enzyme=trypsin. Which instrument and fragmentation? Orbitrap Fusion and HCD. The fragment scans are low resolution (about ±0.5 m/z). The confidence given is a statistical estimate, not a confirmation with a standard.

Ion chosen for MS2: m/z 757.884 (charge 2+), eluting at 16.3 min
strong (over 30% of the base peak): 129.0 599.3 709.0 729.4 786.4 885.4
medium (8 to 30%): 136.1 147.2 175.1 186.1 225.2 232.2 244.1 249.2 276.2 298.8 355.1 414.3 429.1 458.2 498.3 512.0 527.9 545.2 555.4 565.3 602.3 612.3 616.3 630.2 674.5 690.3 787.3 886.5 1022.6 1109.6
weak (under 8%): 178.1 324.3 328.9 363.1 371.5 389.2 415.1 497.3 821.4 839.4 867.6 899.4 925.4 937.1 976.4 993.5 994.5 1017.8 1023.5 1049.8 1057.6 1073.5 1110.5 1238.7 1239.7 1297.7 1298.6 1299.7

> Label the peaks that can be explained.
175.1 [y1] | 232.2 [y2] | 458.2 [y4] | 545.2 [y5] | 616.3 [y6] | 786.4 [y8] | 885.4 [y9] | 1022.6 [y10] | 512.0 [y10 2+] | 1109.6 [y11] | 555.4 [y11 2+] | 1238.7 [y12] | 630.2 [b5] | 899.4 [b8] | 1057.6 [b10] | 599.3 [y6-NH3] | 867.6 [y9-H2O] | 612.3 [b5-H2O] | 249.2 [a2] | 602.3 [a5] | 729.4 [y7 or b6] | 136.1 [immonium Y] | 787.3 [y8 isotope] | 886.5 [y9 isotope] | 1023.5 [y10 isotope] | 1110.5 [y11 isotope] | 1239.7 [y12 isotope]

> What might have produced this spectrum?
IYESHVGIASPEGR
Est. probability: 99%
Runners-up: n/a

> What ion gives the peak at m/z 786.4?
For m/z 786.4, the assignment is y8: the last 8 residues (GIASPEGR), charge 1+.